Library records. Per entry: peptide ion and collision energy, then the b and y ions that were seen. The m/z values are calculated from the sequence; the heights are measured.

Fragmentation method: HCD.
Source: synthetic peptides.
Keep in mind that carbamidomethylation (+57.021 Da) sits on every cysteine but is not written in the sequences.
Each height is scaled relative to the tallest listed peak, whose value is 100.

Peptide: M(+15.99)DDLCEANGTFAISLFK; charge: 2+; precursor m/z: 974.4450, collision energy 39
147.113:18 [y1] 263.070:67 [b2] 294.181:41 [y2] 378.097:100 [b3] 407.265:9 [y3] 491.181:8 [b4]
494.297:47 [y4] 607.381:11 [y5] 678.419:9 [y6] 825.487:6 [y7] 983.556:4 [y9] 1168.636:3 [y11]

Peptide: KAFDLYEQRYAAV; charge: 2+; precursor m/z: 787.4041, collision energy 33
118.086:7 [y1] 189.123:15 [y2] 200.139:37 [b2] 260.160:1 [y3] 347.208:35 [b3] 423.224:1 [y4]
462.235:53 [b4] 498.245:2 [b8 2+] 575.319:21 [b5] 576.296:22 [b9 2+] 579.325:21 [y5] 657.828:13 [b10 2+]
693.346:32 [b11 2+] 707.383:65 [y6] 728.865:28 [b12 2+] 738.382:20 [b6] 836.426:60 [y7] 867.425:9 [b7]
995.483:6 [b8] 999.489:100 [y8] 1112.573:76 [y9] 1151.584:3 [b9] 1227.600:50 [y10] 1374.669:47 [y11]
1385.685:2 [b11] 1445.706:29 [y12] 1456.722:2 [b12]

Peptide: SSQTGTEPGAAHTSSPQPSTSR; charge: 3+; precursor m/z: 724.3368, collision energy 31
175.071:8 [b2] 175.119:3 [y1] 262.151:1 [y2] 274.145:1 [y5 2+] 303.130:5 [b3] 363.199:1 [y3]
386.701:2 [y7 2+] 404.178:8 [b4] 450.231:1 [y4] 461.199:1 [b5] 547.283:24 [y5] 562.247:1 [b6]
592.786:8 [y11 2+] 628.305:4 [y12 2+] 663.823:3 [y13 2+] 675.342:2 [y6] 692.334:5 [y14 2+] 700.308:1 [b15 2+]
740.861:100 [y15 2+] 772.395:22 [y7] 805.382:7 [y16 2+] 855.906:9 [y17 2+] 859.427:10 [y8] 884.416:34 [y18 2+]
916.401:1 [b10] 934.940:34 [y19 2+] 946.459:20 [y9] 1047.506:25 [y10] 1184.565:13 [y11] 1255.603:7 [y12]
1326.640:1 [y13] 1383.661:2 [y14] 1480.714:7 [y15] 1996.884:1 [b21]